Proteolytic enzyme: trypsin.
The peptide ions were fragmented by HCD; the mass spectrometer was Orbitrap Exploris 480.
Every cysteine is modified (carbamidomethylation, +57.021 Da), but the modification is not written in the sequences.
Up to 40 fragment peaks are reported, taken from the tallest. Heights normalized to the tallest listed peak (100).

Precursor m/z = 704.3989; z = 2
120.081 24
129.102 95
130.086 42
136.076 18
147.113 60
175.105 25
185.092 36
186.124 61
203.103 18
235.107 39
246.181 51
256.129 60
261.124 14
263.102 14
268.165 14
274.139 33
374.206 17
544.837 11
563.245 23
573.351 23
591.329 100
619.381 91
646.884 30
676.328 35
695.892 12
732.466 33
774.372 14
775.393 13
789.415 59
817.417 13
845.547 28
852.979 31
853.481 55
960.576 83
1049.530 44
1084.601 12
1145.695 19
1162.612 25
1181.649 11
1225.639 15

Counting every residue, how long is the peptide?
A total of 12 residues.

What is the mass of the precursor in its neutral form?
1406.783 Da; that is (m/z − 1.00728) times 2.

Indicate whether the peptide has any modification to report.
No modification to report.

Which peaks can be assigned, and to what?
- y1, 147.113
- y2, 246.181
- y5, 619.381
- y6, 732.466
- y7, 845.547
- y8, 960.576
- y9(2+), 544.837
- y10, 1145.695
- y10(2+), 573.351
- y11(2+), 646.884
- b2, 263.102
- b5, 563.245
- b6, 676.328
- b7, 789.415
- b9, 1049.530
- b10, 1162.612
- y1-H2O, 129.102
- y1-NH3, 130.086
- a2, 235.107
- int(GK), 186.124
- int(PY), 261.124
- int(IPY), 374.206
- F immonium, 120.081
- Y immonium, 136.076

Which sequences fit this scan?
DFGKDIIPYIVK
How sure: firm

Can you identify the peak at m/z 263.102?
The peak at m/z 263.102 is the ion b2, which here means the first 2 residues (DF), charge 1+.

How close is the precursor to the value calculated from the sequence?
Expected m/z 704.3978; deviation +1.6 ppm.

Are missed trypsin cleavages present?
1, after K4.